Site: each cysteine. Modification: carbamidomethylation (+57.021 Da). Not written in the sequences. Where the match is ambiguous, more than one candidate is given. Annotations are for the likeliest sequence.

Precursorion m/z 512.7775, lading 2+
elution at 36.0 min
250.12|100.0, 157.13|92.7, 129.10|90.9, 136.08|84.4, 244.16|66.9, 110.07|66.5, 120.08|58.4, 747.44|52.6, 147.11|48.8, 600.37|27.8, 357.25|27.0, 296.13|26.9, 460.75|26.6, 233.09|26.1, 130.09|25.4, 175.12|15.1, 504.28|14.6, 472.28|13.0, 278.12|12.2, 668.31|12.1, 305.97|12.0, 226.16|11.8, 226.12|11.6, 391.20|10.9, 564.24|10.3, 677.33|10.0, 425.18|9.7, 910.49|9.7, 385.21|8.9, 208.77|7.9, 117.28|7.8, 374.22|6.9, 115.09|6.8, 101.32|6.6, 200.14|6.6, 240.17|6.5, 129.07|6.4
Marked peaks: 147.11: y1, 244.16: y2, 357.25: y3, 472.28: y4, 600.37: y5, 747.44: y6, 374.22: y6^2, 910.49: y7, 425.18: b3, 668.31: b5, 391.20: b6^2, 129.10: y1-H2O, 130.09: y1-NH3, 226.16: y2-H2O, 250.12: a2, 120.08: immonium F, 136.08: immonium Y
Candidates, best first: {"NYFKDLPK": 0.99}
Modifications: none; Calculated mass: 1023.5389 Da; Precursor mass error: +1.5 ppm; Explained intensity: 63%; Backbone bonds with an ion: 7 of 7; From protein: Lanosterol synthase (LSS, P48449); Position in protein: 62-69; Measured neutral mass: 1023.540 Da; Order not fixed by the main ion series: none

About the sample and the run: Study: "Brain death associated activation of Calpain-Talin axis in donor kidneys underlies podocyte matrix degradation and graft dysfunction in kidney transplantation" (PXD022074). Material from Homo sapiens was analysed. Enzymatic digestion was performed using trypsin. The data come from Q Exactive HF.